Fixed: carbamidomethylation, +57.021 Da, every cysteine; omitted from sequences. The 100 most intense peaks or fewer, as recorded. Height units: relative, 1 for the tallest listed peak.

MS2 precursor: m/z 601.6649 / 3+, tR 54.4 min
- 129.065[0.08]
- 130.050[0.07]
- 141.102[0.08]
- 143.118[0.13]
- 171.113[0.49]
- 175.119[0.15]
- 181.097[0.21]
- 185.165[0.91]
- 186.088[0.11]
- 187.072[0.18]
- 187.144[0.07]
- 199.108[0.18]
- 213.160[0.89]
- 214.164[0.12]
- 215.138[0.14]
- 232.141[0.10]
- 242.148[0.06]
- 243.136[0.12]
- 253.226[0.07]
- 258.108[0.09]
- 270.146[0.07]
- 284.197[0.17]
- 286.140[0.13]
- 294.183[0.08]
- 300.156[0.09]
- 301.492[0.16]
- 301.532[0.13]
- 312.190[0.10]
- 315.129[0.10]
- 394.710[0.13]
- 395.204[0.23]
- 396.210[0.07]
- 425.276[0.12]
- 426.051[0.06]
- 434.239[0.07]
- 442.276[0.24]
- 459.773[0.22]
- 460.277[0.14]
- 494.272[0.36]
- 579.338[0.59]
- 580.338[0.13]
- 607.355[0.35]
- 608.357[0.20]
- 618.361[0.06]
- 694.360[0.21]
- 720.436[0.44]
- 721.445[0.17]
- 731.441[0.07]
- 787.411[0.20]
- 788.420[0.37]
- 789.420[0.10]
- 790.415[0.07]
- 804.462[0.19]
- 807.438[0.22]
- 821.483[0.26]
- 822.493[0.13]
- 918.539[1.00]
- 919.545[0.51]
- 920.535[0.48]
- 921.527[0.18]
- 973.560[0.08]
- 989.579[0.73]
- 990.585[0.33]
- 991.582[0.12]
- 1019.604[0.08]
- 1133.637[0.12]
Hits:
1. IGAGEIENVLLDHPAVR (secure)
Modified residues: none | Elemental formula: C79H131N23O25 | Calculated monoisotopic mass: 1801.9686 Da | Mass error: +2.3 ppm | Matched intensity: 23% | Bonds covered: 10 of 16 | Taxon: Streptomyces peucetius | Observed mass: 1801.973 Da | Residues the ladder does not order: I1-G2, G4-E7, P14-V16
Marked peaks: 579.34 (y5+); 171.11 (b2+); 920.54 (y8+); 442.28 (y4+); 807.44 (y7+); 694.36 (y6+); 175.12 (y1+); 580.34 (y5+ isotope); 143.12 (a2+); 1133.64 (y10+); 186.09 (internal-GAG); 315.13 (internal-GAGE); 300.16 (internal-GEI); 258.11 (internal-AGE); 1019.60 (y9+); 242.15 (b3+)
Apparently also in the isolation window: VLAPTLLVYGR [z=2] - 213.16 (b2+); 232.14 (y2+); 284.20 (b3+); 395.20 (y3+); 494.27 (y4+); 607.36 (y5+); 720.44 (y6+); 821.48 (y7+); 918.54 (y8+); 989.58 (y9+)

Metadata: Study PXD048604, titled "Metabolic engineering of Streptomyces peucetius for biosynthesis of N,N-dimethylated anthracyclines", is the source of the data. Species: Streptomyces peucetius subsp. caesius. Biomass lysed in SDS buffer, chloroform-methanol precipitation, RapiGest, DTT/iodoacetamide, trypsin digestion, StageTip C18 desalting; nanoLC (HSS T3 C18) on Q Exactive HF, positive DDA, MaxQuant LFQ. Proteolysis was carried out with trypsin. Acquisition details: instrument Q Exactive HF, fragmentation HCD.